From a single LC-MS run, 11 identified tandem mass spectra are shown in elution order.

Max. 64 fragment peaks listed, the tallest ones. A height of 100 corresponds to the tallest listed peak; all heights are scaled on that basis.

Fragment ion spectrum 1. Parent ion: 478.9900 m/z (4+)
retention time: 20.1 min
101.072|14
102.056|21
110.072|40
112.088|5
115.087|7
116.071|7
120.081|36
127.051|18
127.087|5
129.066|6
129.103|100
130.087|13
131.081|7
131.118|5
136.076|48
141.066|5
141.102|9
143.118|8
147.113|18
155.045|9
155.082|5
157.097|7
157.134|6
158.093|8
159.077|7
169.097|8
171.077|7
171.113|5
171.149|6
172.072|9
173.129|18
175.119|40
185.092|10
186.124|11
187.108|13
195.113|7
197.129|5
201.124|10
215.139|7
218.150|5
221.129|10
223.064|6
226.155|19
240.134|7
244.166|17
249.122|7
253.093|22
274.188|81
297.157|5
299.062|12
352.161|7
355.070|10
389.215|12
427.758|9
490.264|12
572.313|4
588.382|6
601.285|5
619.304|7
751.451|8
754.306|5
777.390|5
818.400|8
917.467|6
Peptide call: GNTFVHDPKVAQETDVR
Confidence in the match: highly likely, 90%
Next best: none close
Backbone bonds with an ion: 8 of 16
Source protein: DNA repair protein RAD50 (RAD50, Q92878)
Location: 63-79
Organism: Homo sapiens
Fragment annotation:
101.072|14 = imm(Q)
102.056|21 = imm(E)
110.072|40 = imm(H)
112.088|5 = imm(R-NH3)
115.087|7 = ?
116.071|7 = ?
120.081|36 = imm(F)
127.051|18 = ?
127.087|5 = ?
129.066|6 = ?
129.103|100 = ?
130.087|13 = ?
131.081|7 = ?
131.118|5 = ?
136.076|48 = ?
141.066|5 = ?
141.102|9 = ?
143.118|8 = ?
147.113|18 = ?
155.045|9 = b2-NH3
155.082|5 = ?
157.097|7 = ?
157.134|6 = ?
158.093|8 = y1-NH3
159.077|7 = ?
169.097|8 = ?
171.077|7 = ?
171.113|5 = ?
171.149|6 = ?
172.072|9 = b2
173.129|18 = ?
175.119|40 = y1
185.092|10 = ?
186.124|11 = ?
187.108|13 = ?
195.113|7 = y3^2
197.129|5 = ?
201.124|10 = ?
215.139|7 = ?
218.150|5 = ?
221.129|10 = ?
223.064|6 = ?
226.155|19 = ?
240.134|7 = ?
244.166|17 = ?
249.122|7 = ?
253.093|22 = ?
274.188|81 = y2
297.157|5 = ?
299.062|12 = ?
352.161|7 = internal VHD
355.070|10 = ?
389.215|12 = y3
427.758|9 = ?
490.264|12 = y4
572.313|4 = ?
588.382|6 = ?
601.285|5 = ?
619.304|7 = y5
751.451|8 = ?
754.306|5 = ?
777.390|5 = ?
818.400|8 = y7
917.467|6 = y8

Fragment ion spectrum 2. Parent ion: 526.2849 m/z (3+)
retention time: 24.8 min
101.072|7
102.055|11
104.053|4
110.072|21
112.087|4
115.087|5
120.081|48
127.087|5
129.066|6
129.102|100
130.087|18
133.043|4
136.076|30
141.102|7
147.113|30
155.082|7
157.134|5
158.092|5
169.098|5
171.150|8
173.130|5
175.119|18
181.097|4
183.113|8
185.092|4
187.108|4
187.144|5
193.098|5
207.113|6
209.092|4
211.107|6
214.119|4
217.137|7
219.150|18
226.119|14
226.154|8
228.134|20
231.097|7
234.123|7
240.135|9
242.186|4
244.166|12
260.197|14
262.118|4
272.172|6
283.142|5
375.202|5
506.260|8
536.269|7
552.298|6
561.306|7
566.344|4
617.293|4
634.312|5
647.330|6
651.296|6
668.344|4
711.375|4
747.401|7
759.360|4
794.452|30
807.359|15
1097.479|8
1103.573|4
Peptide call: INFVGGNKLQSTGNK
Confidence in the match: almost certain, 99%
Next best: none close
Backbone bonds with an ion: 7 of 14
Source protein: Zinc finger RNA-binding protein (ZFR, Q96KR1)
Location: 502-516
Organism: Homo sapiens
Fragment annotation:
101.072|7 = imm(Q)
102.055|11 = ?
104.053|4 = ?
110.072|21 = ?
112.087|4 = ?
115.087|5 = ?
120.081|48 = imm(F)
127.087|5 = ?
129.066|6 = ?
129.102|100 = y1-H2O
130.087|18 = y1-NH3
133.043|4 = ?
136.076|30 = ?
141.102|7 = ?
147.113|30 = y1
155.082|7 = ?
157.134|5 = ?
158.092|5 = ?
169.098|5 = ?
171.150|8 = ?
173.130|5 = ?
175.119|18 = ?
181.097|4 = ?
183.113|8 = ?
185.092|4 = ?
187.108|4 = ?
187.144|5 = ?
193.098|5 = ?
207.113|6 = ?
209.092|4 = ?
211.107|6 = b2-NH3
214.119|4 = internal VGG
217.137|7 = ?
219.150|18 = ?
226.119|14 = ?
226.154|8 = ?
228.134|20 = b2
231.097|7 = ?
234.123|7 = ?
240.135|9 = ?
242.186|4 = ?
244.166|12 = ?
260.197|14 = ?
262.118|4 = ?
272.172|6 = ?
283.142|5 = ?
375.202|5 = b3
506.260|8 = y5
536.269|7 = ?
552.298|6 = y11^2
561.306|7 = ?
566.344|4 = ?
617.293|4 = y6-NH3
634.312|5 = y6
647.330|6 = ?
651.296|6 = ?
668.344|4 = ?
711.375|4 = ?
747.401|7 = y7
759.360|4 = ?
794.452|30 = ?
807.359|15 = ?
1097.479|8 = ?
1103.573|4 = y11

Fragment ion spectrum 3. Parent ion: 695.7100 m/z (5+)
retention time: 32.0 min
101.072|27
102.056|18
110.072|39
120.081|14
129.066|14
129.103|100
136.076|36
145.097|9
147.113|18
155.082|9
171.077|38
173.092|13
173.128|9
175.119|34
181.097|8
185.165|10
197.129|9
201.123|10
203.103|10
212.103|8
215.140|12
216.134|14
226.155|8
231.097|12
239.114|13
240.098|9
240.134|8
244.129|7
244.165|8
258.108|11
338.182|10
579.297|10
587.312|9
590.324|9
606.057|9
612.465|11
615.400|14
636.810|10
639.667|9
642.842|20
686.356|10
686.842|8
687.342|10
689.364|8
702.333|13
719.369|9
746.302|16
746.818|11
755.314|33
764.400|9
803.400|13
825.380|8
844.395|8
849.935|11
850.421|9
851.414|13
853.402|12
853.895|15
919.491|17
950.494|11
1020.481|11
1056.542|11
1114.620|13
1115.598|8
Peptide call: SKYC[Carbamidomethyl]TETSGVHGDSPYGSGTMDTHSLESKAER
Confidence in the match: highly likely, 90%
Next best: none close
Backbone bonds with an ion: 11 of 31
Source protein: Supervillin (SVIL, O95425)
Location: 73-104
Organism: Homo sapiens
Fragment annotation:
101.072|27 = ?
102.056|18 = imm(E)
110.072|39 = imm(H)
120.081|14 = ?
129.066|14 = ?
129.103|100 = ?
136.076|36 = imm(Y)
145.097|9 = ?
147.113|18 = ?
155.082|9 = ?
171.077|38 = ?
173.092|13 = ?
173.128|9 = ?
175.119|34 = y1
181.097|8 = b3-H2O^2
185.165|10 = ?
197.129|9 = ?
201.123|10 = ?
203.103|10 = ?
212.103|8 = ?
215.140|12 = ?
216.134|14 = b2
226.155|8 = ?
231.097|12 = ?
239.114|13 = ?
240.098|9 = ?
240.134|8 = ?
244.129|7 = internal SGV
244.165|8 = ?
258.108|11 = ?
338.182|10 = internal HSL
579.297|10 = y10^2
587.312|9 = ?
590.324|9 = y5
606.057|9 = ?
612.465|11 = ?
615.400|14 = ?
636.810|10 = y11^2
639.667|9 = ?
642.842|20 = ?
686.356|10 = ?
686.842|8 = ?
687.342|10 = ?
689.364|8 = ?
702.333|13 = y12^2
719.369|9 = y6
746.302|16 = b14-H2O^2
746.818|11 = ?
755.314|33 = b14^2
764.400|9 = ?
803.400|13 = ?
825.380|8 = ?
844.395|8 = y16-H2O^2
849.935|11 = ?
850.421|9 = ?
851.414|13 = ?
853.402|12 = y16^2
853.895|15 = ?
919.491|17 = y8
950.494|11 = ?
1020.481|11 = ?
1056.542|11 = y9
1114.620|13 = ?
1115.598|8 = ?

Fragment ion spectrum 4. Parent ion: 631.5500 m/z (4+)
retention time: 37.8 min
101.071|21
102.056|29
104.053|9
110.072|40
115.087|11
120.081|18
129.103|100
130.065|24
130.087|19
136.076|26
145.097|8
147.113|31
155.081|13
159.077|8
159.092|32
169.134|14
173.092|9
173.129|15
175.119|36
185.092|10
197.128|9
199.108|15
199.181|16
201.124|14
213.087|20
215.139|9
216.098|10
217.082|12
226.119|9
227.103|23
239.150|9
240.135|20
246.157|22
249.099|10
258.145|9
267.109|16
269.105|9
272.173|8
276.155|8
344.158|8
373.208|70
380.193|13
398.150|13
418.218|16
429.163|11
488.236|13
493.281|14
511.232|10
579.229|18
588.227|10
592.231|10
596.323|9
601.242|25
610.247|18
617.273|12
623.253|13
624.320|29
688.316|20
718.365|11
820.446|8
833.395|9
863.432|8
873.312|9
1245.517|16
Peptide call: ILEHMPVSNQKPDTDEAEDPEK with an M+1 precursor
Confidence in the match: highly likely, 90%
Next best: none close
Backbone bonds with an ion: 10 of 21
Source protein: Probable ATP-dependent RNA helicase DDX23 (DDX23, Q9BUQ8)
Location: 566-587
Organism: Homo sapiens
Fragment annotation:
101.071|21 = imm(Q)
102.056|29 = imm(E)
104.053|9 = imm(M)
110.072|40 = imm(H)
115.087|11 = ?
120.081|18 = ?
129.103|100 = y1-H2O
130.065|24 = ?
130.087|19 = y1-NH3
136.076|26 = ?
145.097|8 = ?
147.113|31 = y1
155.081|13 = ?
159.077|8 = ?
159.092|32 = ?
169.134|14 = ?
173.092|9 = ?
173.129|15 = ?
175.119|36 = ?
185.092|10 = ?
197.128|9 = ?
199.108|15 = ?
199.181|16 = a2
201.124|14 = ?
213.087|20 = ?
215.139|9 = ?
216.098|10 = ?
217.082|12 = ?
226.119|9 = ?
227.103|23 = ?
239.150|9 = ?
240.135|20 = ?
246.157|22 = ?
249.099|10 = ?
258.145|9 = y2-H2O
267.109|16 = ?
269.105|9 = ?
272.173|8 = ?
276.155|8 = y2
344.158|8 = ?
373.208|70 = y3
380.193|13 = internal LEH
398.150|13 = internal EHM
418.218|16 = ?
429.163|11 = internal PDTD
488.236|13 = y4
493.281|14 = b4
511.232|10 = internal LEHM
579.229|18 = ?
588.227|10 = ?
592.231|10 = ?
596.323|9 = a5
601.242|25 = ?
610.247|18 = ?
617.273|12 = y5
623.253|13 = y11^2
624.320|29 = b5
688.316|20 = y6
718.365|11 = ?
820.446|8 = b7
833.395|9 = ?
863.432|8 = ?
873.312|9 = ?
1245.517|16 = y11

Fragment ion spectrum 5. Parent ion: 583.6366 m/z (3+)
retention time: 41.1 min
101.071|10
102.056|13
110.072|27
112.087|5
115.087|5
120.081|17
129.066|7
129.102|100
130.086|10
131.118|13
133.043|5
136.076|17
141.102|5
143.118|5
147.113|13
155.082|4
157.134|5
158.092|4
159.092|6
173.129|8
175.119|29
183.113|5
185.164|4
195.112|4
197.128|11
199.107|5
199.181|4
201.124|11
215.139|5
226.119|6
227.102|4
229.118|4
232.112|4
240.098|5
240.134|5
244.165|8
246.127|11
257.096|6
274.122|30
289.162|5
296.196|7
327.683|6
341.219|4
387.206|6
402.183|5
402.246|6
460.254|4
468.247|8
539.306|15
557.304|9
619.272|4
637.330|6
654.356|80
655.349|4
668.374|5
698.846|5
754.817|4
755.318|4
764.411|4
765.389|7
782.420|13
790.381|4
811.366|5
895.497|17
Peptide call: [Gln->pyro-Glu]-QIKDLEQEKDHLNR
Confidence in the match: almost certain, 99%
Next best: none close
Backbone bonds with an ion: 7 of 13
Source protein: Protein Daple (CCDC88C, Q9P219)
Location: 555-568
Organism: Homo sapiens
Fragment annotation:
101.071|10 = imm(Q)
102.056|13 = imm(E)
110.072|27 = imm(H)
112.087|5 = imm(R-NH3)
115.087|5 = ?
120.081|17 = ?
129.066|7 = ?
129.102|100 = ?
130.086|10 = ?
131.118|13 = ?
133.043|5 = ?
136.076|17 = ?
141.102|5 = ?
143.118|5 = ?
147.113|13 = ?
155.082|4 = ?
157.134|5 = ?
158.092|4 = y1-NH3
159.092|6 = ?
173.129|8 = ?
175.119|29 = y1
183.113|5 = ?
185.164|4 = ?
195.112|4 = ?
197.128|11 = a2
199.107|5 = ?
199.181|4 = ?
201.124|11 = ?
215.139|5 = ?
226.119|6 = ?
227.102|4 = ?
229.118|4 = ?
232.112|4 = ?
240.098|5 = ?
240.134|5 = ?
244.165|8 = ?
246.127|11 = ?
257.096|6 = ?
274.122|30 = ?
289.162|5 = y2
296.196|7 = ?
327.683|6 = ?
341.219|4 = ?
387.206|6 = ?
402.183|5 = ?
402.246|6 = y3
460.254|4 = ?
468.247|8 = b4
539.306|15 = y4
557.304|9 = ?
619.272|4 = ?
637.330|6 = ?
654.356|80 = ?
655.349|4 = ?
668.374|5 = ?
698.846|5 = y11^2
754.817|4 = ?
755.318|4 = ?
764.411|4 = y6-H2O
765.389|7 = ?
782.420|13 = y6
790.381|4 = ?
811.366|5 = ?
895.497|17 = ?

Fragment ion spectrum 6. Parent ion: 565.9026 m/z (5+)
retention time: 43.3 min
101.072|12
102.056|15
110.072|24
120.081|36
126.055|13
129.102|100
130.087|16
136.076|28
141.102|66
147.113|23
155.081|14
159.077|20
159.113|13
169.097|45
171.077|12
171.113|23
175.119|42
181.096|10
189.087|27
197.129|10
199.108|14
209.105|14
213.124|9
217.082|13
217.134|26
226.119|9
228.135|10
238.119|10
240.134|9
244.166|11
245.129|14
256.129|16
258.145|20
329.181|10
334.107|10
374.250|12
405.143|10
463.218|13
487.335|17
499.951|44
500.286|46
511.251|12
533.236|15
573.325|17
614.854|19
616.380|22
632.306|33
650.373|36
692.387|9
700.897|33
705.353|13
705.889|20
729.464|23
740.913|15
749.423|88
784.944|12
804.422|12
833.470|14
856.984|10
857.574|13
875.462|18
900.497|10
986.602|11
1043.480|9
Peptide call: VKDM[Oxidation]AAPGTSSVPAPTAGNAEKLEIAKR
Confidence in the match: highly likely, 90%
Next best: none close
Backbone bonds with an ion: 13 of 27
Source protein: Probable ATP-dependent RNA helicase DDX46 (DDX46, Q7L014)
Location: 827-854
Organism: Homo sapiens
Fragment annotation:
101.072|12 = ?
102.056|15 = imm(E)
110.072|24 = ?
120.081|36 = ?
126.055|13 = ?
129.102|100 = ?
130.087|16 = ?
136.076|28 = ?
141.102|66 = ?
147.113|23 = ?
155.081|14 = ?
159.077|20 = ?
159.113|13 = ?
169.097|45 = ?
171.077|12 = ?
171.113|23 = ?
175.119|42 = y1
181.096|10 = ?
189.087|27 = ?
197.129|10 = ?
199.108|14 = ?
209.105|14 = ?
213.124|9 = ?
217.082|13 = ?
217.134|26 = ?
226.119|9 = internal APG
228.135|10 = ?
238.119|10 = internal PGT-H2O
240.134|9 = internal AAP
244.166|11 = ?
245.129|14 = ?
256.129|16 = internal PGT
258.145|20 = ?
329.181|10 = internal AEK
334.107|10 = internal DM[Oxidation]A
374.250|12 = y3
405.143|10 = internal DM[Oxidation]AA
463.218|13 = ?
487.335|17 = y4
499.951|44 = y14^3
500.286|46 = y14^3+i
511.251|12 = ?
533.236|15 = ?
573.325|17 = ?
614.854|19 = y11^2
616.380|22 = y5
632.306|33 = b6
650.373|36 = y12^2
692.387|9 = y13-NH3^2
700.897|33 = y13^2
705.353|13 = ?
705.889|20 = ?
729.464|23 = y6
740.913|15 = y14-NH3^2
749.423|88 = y14^2
784.944|12 = y15^2
804.422|12 = ?
833.470|14 = y16^2
856.984|10 = ?
857.574|13 = ?
875.462|18 = ?
900.497|10 = ?
986.602|11 = y8
1043.480|9 = b11-H2O

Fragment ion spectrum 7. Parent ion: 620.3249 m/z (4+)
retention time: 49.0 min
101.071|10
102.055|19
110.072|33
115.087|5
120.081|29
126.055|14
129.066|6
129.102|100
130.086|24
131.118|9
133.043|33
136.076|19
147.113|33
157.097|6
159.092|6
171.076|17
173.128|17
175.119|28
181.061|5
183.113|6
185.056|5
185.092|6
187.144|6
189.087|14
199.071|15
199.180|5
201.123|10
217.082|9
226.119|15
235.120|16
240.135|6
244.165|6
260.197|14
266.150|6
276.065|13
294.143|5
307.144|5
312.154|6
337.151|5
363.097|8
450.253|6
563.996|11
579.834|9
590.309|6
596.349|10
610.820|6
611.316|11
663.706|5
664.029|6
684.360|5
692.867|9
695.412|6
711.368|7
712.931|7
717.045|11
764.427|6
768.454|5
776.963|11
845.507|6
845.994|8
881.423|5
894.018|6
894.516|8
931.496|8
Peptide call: ESLC[Carbamidomethyl]DSPHQNLSRPLLENKLK
Confidence in the match: highly likely, 90%
Next best: none close
Backbone bonds with an ion: 9 of 20
Source protein: U2 snRNP-associated SURP motif-containing protein (U2SURP, O15042)
Location: 62-82
Organism: Homo sapiens
Fragment annotation:
101.071|10 = imm(Q)
102.055|19 = a1
110.072|33 = imm(H)
115.087|5 = ?
120.081|29 = ?
126.055|14 = ?
129.066|6 = ?
129.102|100 = y1-H2O
130.086|24 = y1-NH3
131.118|9 = ?
133.043|33 = imm(C(cam))
136.076|19 = ?
147.113|33 = y1
157.097|6 = ?
159.092|6 = ?
171.076|17 = ?
173.128|17 = ?
175.119|28 = ?
181.061|5 = ?
183.113|6 = ?
185.056|5 = ?
185.092|6 = ?
187.144|6 = ?
189.087|14 = a2
199.071|15 = b2-H2O
199.180|5 = ?
201.123|10 = ?
217.082|9 = b2
226.119|15 = ?
235.120|16 = ?
240.135|6 = ?
244.165|6 = ?
260.197|14 = y2
266.150|6 = ?
276.065|13 = ?
294.143|5 = ?
307.144|5 = ?
312.154|6 = b3-H2O
337.151|5 = ?
363.097|8 = internal C[Carbamidomethyl]DS
450.253|6 = ?
563.996|11 = y14^3
579.834|9 = ?
590.309|6 = internal PHQNL
596.349|10 = y15^3
610.820|6 = ?
611.316|11 = ?
663.706|5 = y17^3
664.029|6 = ?
684.360|5 = ?
692.867|9 = ?
695.412|6 = internal PLLENK
711.368|7 = ?
712.931|7 = y12^2
717.045|11 = y18^3
764.427|6 = ?
768.454|5 = y13-NH3^2
776.963|11 = y13^2
845.507|6 = ?
845.994|8 = ?
881.423|5 = ?
894.018|6 = y15^2
894.516|8 = y15^2+i
931.496|8 = ?

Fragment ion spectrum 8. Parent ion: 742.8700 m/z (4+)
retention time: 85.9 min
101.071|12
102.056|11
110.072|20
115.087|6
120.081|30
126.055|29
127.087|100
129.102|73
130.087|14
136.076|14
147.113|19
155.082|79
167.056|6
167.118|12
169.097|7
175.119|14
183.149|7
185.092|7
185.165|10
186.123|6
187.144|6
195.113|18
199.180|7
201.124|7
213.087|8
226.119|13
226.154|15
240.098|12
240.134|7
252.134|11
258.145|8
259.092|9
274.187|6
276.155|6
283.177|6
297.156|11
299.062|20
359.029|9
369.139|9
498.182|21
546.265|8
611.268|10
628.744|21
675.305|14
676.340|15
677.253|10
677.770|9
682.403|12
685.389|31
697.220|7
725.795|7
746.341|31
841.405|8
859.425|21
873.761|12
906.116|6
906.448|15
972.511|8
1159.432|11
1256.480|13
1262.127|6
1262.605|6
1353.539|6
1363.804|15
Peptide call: GPPPPPGDENREMDDPSVGPKIPQALEK with an M+1 precursor
Confidence in the match: highly likely, 90%
Next best: none close
Backbone bonds with an ion: 8 of 27
Source protein: Splicing factor 3B subunit 2 (SF3B2, Q13435)
Location: 248-275
Organism: Homo sapiens
Fragment annotation:
101.071|12 = imm(Q)
102.056|11 = imm(E)
110.072|20 = ?
115.087|6 = ?
120.081|30 = ?
126.055|29 = ?
127.087|100 = a2
129.102|73 = y1-H2O
130.087|14 = y1-NH3
136.076|14 = ?
147.113|19 = y1
155.082|79 = b2
167.056|6 = ?
167.118|12 = ?
169.097|7 = ?
175.119|14 = ?
183.149|7 = ?
185.092|7 = ?
185.165|10 = ?
186.123|6 = ?
187.144|6 = ?
195.113|18 = ?
199.180|7 = ?
201.124|7 = ?
213.087|8 = ?
226.119|13 = ?
226.154|15 = ?
240.098|12 = ?
240.134|7 = ?
252.134|11 = b3
258.145|8 = y2-H2O
259.092|9 = ?
274.187|6 = ?
276.155|6 = y2
283.177|6 = internal GPK
297.156|11 = internal PQA
299.062|20 = ?
359.029|9 = ?
369.139|9 = ?
498.182|21 = ?
546.265|8 = ?
611.268|10 = ?
628.744|21 = ?
675.305|14 = ?
676.340|15 = ?
677.253|10 = ?
677.770|9 = ?
682.403|12 = y13^2
685.389|31 = y6
697.220|7 = ?
725.795|7 = ?
746.341|31 = ?
841.405|8 = y23^3
859.425|21 = ?
873.761|12 = y24^3
906.116|6 = y25^3
906.448|15 = y25^3+i
972.511|8 = ?
1159.432|11 = ?
1256.480|13 = ?
1262.127|6 = ?
1262.605|6 = ?
1353.539|6 = ?
1363.804|15 = y13

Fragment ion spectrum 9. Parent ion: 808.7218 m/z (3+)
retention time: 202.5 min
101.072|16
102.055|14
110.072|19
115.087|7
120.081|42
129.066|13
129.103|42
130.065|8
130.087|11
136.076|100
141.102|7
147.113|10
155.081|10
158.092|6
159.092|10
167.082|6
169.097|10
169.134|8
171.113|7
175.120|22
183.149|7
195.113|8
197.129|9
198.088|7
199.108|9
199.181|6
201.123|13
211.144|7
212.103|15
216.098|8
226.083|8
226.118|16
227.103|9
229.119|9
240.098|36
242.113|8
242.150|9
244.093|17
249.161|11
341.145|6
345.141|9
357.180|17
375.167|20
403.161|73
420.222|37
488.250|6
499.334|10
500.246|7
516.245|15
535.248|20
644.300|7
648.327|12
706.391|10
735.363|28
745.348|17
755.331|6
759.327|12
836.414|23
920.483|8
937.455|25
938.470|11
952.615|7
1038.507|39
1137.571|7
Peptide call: [Gln->pyro-Glu]-QQYLQDLATNEVTTTSLDSASR
Confidence in the match: almost certain, 99%
Next best: none close
Backbone bonds with an ion: 14 of 21
Source protein: Signal-induced proliferation-associated protein 1 (SIPA1, Q96FS4)
Location: 533-554
Organism: Homo sapiens
Fragment annotation:
101.072|16 = imm(Q)
102.055|14 = imm(E)
110.072|19 = ?
115.087|7 = ?
120.081|42 = ?
129.066|13 = ?
129.103|42 = ?
130.065|8 = ?
130.087|11 = ?
136.076|100 = imm(Y)
141.102|7 = ?
147.113|10 = ?
155.081|10 = ?
158.092|6 = y1-NH3
159.092|10 = ?
167.082|6 = ?
169.097|10 = ?
169.134|8 = ?
171.113|7 = ?
175.120|22 = y1
183.149|7 = ?
195.113|8 = ?
197.129|9 = ?
198.088|7 = internal TN-H2O
199.108|9 = ?
199.181|6 = ?
201.123|13 = internal VT
211.144|7 = ?
212.103|15 = a2
216.098|8 = internal TN
226.083|8 = ?
226.118|16 = ?
227.103|9 = ?
229.119|9 = internal DL
240.098|36 = b2
242.113|8 = ?
242.150|9 = internal LQ
244.093|17 = internal QD
249.161|11 = ?
341.145|6 = ?
345.141|9 = internal TNE
357.180|17 = internal LQD
375.167|20 = a3
403.161|73 = b3
420.222|37 = y4
488.250|6 = a4
499.334|10 = ?
500.246|7 = ?
516.245|15 = b4
535.248|20 = y5
644.300|7 = b5
648.327|12 = y6
706.391|10 = ?
735.363|28 = y7
745.348|17 = ?
755.331|6 = ?
759.327|12 = b6
836.414|23 = y8
920.483|8 = ?
937.455|25 = y9
938.470|11 = ?
952.615|7 = ?
1038.507|39 = y10
1137.571|7 = y11

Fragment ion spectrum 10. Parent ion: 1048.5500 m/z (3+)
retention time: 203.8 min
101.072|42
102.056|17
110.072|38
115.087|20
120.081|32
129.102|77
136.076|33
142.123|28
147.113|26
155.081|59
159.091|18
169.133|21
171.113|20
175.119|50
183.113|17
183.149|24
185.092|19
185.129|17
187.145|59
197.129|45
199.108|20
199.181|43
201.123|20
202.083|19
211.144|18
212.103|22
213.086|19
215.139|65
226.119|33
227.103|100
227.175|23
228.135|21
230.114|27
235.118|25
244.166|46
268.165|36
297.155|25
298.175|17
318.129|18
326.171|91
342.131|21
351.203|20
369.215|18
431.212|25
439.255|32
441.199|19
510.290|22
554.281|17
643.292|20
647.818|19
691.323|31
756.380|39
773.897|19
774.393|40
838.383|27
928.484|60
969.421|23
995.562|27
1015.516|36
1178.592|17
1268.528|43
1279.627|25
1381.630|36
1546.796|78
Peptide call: ITTDPEVLATQLNSLPGLTYSPHVYSTPK with an M+1 precursor
Confidence in the match: highly likely, 90%
Next best: none close
Backbone bonds with an ion: 10 of 28
Source protein: Inactive histone-lysine N-methyltransferase 2E (KMT2E, Q8IZD2)
Location: 760-788
Organism: Homo sapiens
Fragment annotation:
101.072|42 = imm(Q)
102.056|17 = imm(E)
110.072|38 = imm(H)
115.087|20 = ?
120.081|32 = ?
129.102|77 = y1-H2O
136.076|33 = imm(Y)
142.123|28 = ?
147.113|26 = y1
155.081|59 = ?
159.091|18 = ?
169.133|21 = ?
171.113|20 = ?
175.119|50 = ?
183.113|17 = ?
183.149|24 = ?
185.092|19 = ?
185.129|17 = ?
187.145|59 = a2
197.129|45 = b2-H2O
199.108|20 = ?
199.181|43 = ?
201.123|20 = ?
202.083|19 = ?
211.144|18 = ?
212.103|22 = ?
213.086|19 = ?
215.139|65 = b2
226.119|33 = ?
227.103|100 = ?
227.175|23 = ?
228.135|21 = ?
230.114|27 = ?
235.118|25 = ?
244.166|46 = y2
268.165|36 = internal LPG
297.155|25 = ?
298.175|17 = b3-H2O
318.129|18 = internal TTD
326.171|91 = internal PEV
342.131|21 = internal DPE
351.203|20 = ?
369.215|18 = internal PGLT
431.212|25 = b4
439.255|32 = internal PEVL
441.199|19 = internal DPEV
510.290|22 = internal PEVLA
554.281|17 = ?
643.292|20 = ?
647.818|19 = ?
691.323|31 = ?
756.380|39 = b7
773.897|19 = y14^2
774.393|40 = y14^2+i
838.383|27 = ?
928.484|60 = y8
969.421|23 = ?
995.562|27 = ?
1015.516|36 = y9
1178.592|17 = y10
1268.528|43 = ?
1279.627|25 = y11
1381.630|36 = ?
1546.796|78 = y14

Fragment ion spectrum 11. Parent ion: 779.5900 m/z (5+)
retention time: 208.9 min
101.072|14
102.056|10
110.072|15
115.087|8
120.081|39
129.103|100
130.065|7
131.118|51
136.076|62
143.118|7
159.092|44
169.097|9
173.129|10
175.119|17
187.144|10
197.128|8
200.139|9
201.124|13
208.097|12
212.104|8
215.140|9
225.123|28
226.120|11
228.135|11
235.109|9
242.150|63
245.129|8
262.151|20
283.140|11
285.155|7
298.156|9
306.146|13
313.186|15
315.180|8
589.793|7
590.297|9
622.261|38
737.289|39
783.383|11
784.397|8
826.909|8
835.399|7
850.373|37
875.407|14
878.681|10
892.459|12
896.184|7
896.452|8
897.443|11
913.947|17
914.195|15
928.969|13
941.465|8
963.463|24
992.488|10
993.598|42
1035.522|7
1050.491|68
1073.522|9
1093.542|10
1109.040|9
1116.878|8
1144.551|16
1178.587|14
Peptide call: LQAAYAGDKADDIQKRENEVLEAWKSLLDAC[Carbamidomethyl]ESR with an M+1 precursor
Confidence in the match: highly likely, 85%
Next best: none close
Backbone bonds with an ion: 12 of 33
Source protein: Spectrin beta chain, non-erythrocytic 1 (SPTBN1, Q01082)
Location: 1870-1903
Organism: Homo sapiens
Fragment annotation:
101.072|14 = imm(Q)
102.056|10 = imm(E)
110.072|15 = ?
115.087|8 = ?
120.081|39 = ?
129.103|100 = ?
130.065|7 = ?
131.118|51 = ?
136.076|62 = imm(Y)
143.118|7 = ?
159.092|44 = imm(W)
169.097|9 = ?
173.129|10 = internal SL-CO
175.119|17 = y1
187.144|10 = ?
197.128|8 = ?
200.139|9 = internal KA
201.124|13 = internal SL
208.097|12 = ?
212.104|8 = ?
215.140|9 = ?
225.123|28 = b2-NH3
226.120|11 = ?
228.135|11 = ?
235.109|9 = internal AY
242.150|63 = b2
245.129|8 = ?
262.151|20 = y2
283.140|11 = ?
285.155|7 = ?
298.156|9 = ?
306.146|13 = internal AAY
313.186|15 = b3
315.180|8 = internal WK
589.793|7 = y10^2
590.297|9 = y10^2+i
622.261|38 = y5
737.289|39 = y6
783.383|11 = ?
784.397|8 = ?
826.909|8 = ?
835.399|7 = ?
850.373|37 = y7
875.407|14 = ?
878.681|10 = ?
892.459|12 = ?
896.184|7 = ?
896.452|8 = ?
897.443|11 = ?
913.947|17 = ?
914.195|15 = ?
928.969|13 = b17-NH3^2
941.465|8 = ?
963.463|24 = y8
992.488|10 = y25^3
993.598|42 = ?
1035.522|7 = ?
1050.491|68 = y9
1073.522|9 = y27^3
1093.542|10 = ?
1109.040|9 = ?
1116.878|8 = ?
1144.551|16 = y19-NH3^2
1178.587|14 = y10

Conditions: Origin (species): Homo sapiens. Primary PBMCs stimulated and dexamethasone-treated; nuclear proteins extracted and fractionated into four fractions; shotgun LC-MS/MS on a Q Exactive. Sample conditions: material: peripheral blood mononuclear cells; treatment: inflammatory stimulation plus dexamethasone; extract: nuclear proteins; method: Q Exactive LC-MS/MS. Digestion enzyme: trypsin. Fragmented using HCD.